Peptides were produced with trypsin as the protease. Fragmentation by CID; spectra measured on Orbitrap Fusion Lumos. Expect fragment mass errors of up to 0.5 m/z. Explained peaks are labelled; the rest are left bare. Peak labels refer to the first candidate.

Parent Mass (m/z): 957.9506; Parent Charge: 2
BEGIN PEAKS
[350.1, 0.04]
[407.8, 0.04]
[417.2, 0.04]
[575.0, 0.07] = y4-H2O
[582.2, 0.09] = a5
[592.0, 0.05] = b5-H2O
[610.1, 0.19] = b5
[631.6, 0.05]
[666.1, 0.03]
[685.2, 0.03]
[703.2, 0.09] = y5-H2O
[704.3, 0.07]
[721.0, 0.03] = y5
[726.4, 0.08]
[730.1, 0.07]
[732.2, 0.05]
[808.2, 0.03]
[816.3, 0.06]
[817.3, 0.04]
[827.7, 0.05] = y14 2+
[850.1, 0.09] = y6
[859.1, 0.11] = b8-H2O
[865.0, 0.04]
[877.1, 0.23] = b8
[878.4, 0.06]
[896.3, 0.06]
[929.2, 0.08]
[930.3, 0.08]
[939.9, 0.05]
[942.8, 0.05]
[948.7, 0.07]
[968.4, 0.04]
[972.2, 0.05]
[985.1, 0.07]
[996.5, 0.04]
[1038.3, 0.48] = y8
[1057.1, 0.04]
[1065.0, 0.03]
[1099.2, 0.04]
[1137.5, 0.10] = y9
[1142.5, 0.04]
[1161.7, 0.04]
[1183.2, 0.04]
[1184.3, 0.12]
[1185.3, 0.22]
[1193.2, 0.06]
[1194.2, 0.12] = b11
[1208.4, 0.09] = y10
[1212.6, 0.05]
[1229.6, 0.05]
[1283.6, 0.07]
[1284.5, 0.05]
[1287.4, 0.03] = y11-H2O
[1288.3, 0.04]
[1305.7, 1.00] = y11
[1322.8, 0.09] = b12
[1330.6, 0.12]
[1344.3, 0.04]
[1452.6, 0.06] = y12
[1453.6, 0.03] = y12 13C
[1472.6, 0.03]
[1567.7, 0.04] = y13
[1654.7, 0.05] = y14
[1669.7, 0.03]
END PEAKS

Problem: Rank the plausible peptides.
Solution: LFSDFPAVSTEQWMEK 0.99

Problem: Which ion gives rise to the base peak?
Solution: The peak at m/z 1305.7 is the ion y11, which here means the last 11 residues (PAVSTEQWMEK), charge 1+.

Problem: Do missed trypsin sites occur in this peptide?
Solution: Missed sites: 0.

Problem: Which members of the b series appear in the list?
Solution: b5, b8, b11 and b12.